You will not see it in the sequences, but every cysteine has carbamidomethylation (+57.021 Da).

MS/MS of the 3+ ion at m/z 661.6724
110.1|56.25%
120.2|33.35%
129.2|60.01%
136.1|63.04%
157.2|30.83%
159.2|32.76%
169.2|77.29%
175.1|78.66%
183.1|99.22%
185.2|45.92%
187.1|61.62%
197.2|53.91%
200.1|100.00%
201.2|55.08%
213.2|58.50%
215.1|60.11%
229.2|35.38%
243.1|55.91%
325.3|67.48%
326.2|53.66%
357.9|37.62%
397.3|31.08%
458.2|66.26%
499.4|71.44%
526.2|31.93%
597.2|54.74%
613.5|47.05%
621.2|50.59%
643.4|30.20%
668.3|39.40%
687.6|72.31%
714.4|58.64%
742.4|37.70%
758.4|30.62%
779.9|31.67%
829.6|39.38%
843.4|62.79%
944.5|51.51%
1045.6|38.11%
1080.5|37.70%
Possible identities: unassigned

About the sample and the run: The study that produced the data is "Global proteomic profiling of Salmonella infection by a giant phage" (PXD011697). The sample was sourced from Salmonella phage SPN3US. Conditions of this sample: material: cells; medium: M9CA medium with glucose. Enzyme used for proteolysis: trypsin. The spectra were recorded on Orbitrap Fusion Lumos. MS2 resolution: low (0.5 m/z tolerance).